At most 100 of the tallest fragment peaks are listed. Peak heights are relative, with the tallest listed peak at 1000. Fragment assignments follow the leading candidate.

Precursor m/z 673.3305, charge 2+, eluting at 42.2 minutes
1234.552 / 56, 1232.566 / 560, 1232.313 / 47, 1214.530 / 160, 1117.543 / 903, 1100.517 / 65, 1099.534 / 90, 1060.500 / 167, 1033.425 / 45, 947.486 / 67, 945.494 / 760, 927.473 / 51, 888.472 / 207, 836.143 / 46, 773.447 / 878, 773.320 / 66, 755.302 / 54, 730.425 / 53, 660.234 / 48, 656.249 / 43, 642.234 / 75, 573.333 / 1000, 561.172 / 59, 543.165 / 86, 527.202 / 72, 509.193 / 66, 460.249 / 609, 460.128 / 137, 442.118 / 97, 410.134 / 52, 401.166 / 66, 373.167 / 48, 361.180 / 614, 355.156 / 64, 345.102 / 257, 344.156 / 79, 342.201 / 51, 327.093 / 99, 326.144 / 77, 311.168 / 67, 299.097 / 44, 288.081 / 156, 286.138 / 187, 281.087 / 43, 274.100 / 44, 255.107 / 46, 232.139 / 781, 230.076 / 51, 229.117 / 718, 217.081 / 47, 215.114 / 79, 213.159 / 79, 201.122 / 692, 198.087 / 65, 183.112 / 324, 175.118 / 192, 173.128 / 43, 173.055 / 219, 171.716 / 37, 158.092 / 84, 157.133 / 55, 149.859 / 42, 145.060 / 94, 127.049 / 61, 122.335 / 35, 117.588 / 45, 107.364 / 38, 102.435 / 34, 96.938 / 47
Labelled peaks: 175.118 is y1+ +R, 232.139 is y2+ +G, 361.180 is y3+ +E, 460.249 is y4+ +V, 573.333 is y5+ +L, 773.447 is y7+ +TV, 888.472 is y8+ +D, 945.494 is y9+ +G, 1117.543 is y11+ +GD, 1232.566 is y12+ +D, 229.117 is b2+ +ID, 286.138 is b3+ +G, 401.166 is b4+ +D, 773.320 is b8+, 158.092 is y1-NH3+, 215.114 is y2-NH3+, 344.156 is y3-NH3+, 1099.534 is y11-H2O+, 1100.517 is y11-NH3+, 656.249 is b7-H2O+, 201.122 is a2+, 373.167 is a4+, 145.060 is internal DG-CO, 173.055 is internal DG, 213.159 is internal VL, 217.081 is internal DT, 230.076 is internal GDG, 274.100 is internal GDT, 288.081 is internal DGD, 342.201 is internal LVE, 345.102 is internal DGDG
Top candidate: IDGDGDTVLVEGR, 0.99
Modifications: none
Matched intensity: 78%
Bonds covered: 11 of 12
From protein: Peptidase C14 caspase domain-containing protein (NITMOv2_3180, A0A0K2GFF4)
Position in protein: 269-281
Organism: Nitrospira moscoviensis
Order taken from the database: T7-V8

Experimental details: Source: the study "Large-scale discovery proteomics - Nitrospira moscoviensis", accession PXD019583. The sample was sourced from Nitrospira moscoviensis. Recorded for this sample: run type: fraction series; strain: M-1; genome: NZ_CP011801.1; material: cells; medium: NOB mineral salts medium with nitrite; setting: membrane bioreactor, steady state; extract: soluble protein fraction, high pH reversed-phase fractionated; fraction: high pH fraction 1. The proteins had been digested by trypsin. Measurements were performed with Q Exactive as the instrument.